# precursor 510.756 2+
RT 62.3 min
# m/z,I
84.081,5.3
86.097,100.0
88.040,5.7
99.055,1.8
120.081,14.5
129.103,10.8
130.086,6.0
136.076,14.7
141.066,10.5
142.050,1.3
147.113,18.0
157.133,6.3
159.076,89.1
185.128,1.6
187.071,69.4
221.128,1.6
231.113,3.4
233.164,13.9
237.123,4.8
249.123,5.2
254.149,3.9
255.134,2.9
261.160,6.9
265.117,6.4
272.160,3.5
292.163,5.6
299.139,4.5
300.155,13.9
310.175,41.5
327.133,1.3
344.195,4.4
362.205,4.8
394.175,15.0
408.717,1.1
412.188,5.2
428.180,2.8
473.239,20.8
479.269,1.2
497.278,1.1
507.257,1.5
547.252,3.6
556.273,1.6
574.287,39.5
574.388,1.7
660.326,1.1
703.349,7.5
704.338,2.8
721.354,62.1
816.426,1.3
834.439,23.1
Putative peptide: DALFTYYK, confident
PTMs: none | Elemental formula: C50H69N9O14 | Bond coverage: 6 of 7 | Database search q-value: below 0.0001 | Precursor neutral mass: 1019.497 Da
Peak labels: y_1 = 147.113 | y_2 = 310.175 | y_3 = 473.239 | y_4 = 574.287 | y_5 = 721.354 | y_6 = 834.439 | b_2 = 187.071 | b_3 = 300.155 | y_1-18 = 129.103 | y_1-17 = 130.086 | y_2-18 = 292.163 | y_4-18 = 556.273 | y_5-18 = 703.349 | y_6-18 = 816.426 | y_6-18^2+ = 408.717 | a_1 = 88.040 | a_2 = 159.076 | a_3 = 272.160 | internal AL-28 = 157.133 | internal AL = 185.128 | internal FT-28 = 221.128 | internal FT-18 = 231.113 | internal LF-28 = 233.164 | internal TY-28 = 237.123 | internal FT = 249.123 | internal LF = 261.160 | internal TY = 265.117 | internal YY-28 = 299.139 | internal YY = 327.133 | internal LFT-18 = 344.195 | internal LFT = 362.205 | internal FTY-18 = 394.175 | internal FTY = 412.188 | internal TYY = 428.180 | K-17 immonium = 84.081 | L/I immonium = 86.097 | F immonium = 120.081 | Y immonium = 136.076

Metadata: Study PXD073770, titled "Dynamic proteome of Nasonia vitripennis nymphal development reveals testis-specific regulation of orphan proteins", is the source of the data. The sample comes from Nasonia vitripennis. Proteolytic enzyme: trypsin. Measurements were performed with Q Exactive HF as the instrument.